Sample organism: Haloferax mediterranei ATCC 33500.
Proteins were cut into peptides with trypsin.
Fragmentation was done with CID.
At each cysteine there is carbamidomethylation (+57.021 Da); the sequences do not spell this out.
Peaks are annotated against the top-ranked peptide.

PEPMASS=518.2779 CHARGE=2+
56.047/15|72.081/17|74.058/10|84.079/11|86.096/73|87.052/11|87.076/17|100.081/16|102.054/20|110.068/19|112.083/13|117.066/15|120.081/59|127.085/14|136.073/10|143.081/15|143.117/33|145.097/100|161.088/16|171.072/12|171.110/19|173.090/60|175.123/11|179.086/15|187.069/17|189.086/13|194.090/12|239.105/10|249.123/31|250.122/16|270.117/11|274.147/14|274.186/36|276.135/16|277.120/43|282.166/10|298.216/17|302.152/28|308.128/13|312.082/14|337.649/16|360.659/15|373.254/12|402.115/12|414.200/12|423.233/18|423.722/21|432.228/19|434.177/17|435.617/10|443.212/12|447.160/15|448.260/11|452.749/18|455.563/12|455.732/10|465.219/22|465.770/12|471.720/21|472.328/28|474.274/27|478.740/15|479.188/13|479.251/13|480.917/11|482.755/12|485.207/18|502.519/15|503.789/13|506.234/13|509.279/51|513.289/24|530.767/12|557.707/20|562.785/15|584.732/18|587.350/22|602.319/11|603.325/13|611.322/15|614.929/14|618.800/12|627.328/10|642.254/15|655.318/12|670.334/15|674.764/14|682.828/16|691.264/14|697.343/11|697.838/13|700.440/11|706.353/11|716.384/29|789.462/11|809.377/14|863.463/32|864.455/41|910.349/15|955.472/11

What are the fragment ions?
m/z 274.186: y2+ +VR
m/z 373.254: y3+ +V
m/z 472.328: y4+ +V
m/z 587.350: y5+ +D
m/z 716.384: y6+ +E
m/z 863.463: y7+ +F
m/z 432.228: y7++
m/z 482.755: y8++ +T
m/z 173.090: b2+ +AT
m/z 423.233: y7-H2O++
m/z 423.722: y7-NH3++
m/z 302.152: b3-H2O+
m/z 145.097: a2+
m/z 509.279: precursor-H2O++
m/z 443.212: int. EDVV
m/z 72.081: Imm-V
m/z 102.054: Imm-E
m/z 120.081: Imm-F

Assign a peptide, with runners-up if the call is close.
* ATFEDVVVR, probability 99%

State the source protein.
Zinc metalloprotease (C439_09015, M0J0Q4), residues 247 to 255 (other genes whose proteins hold it: 1).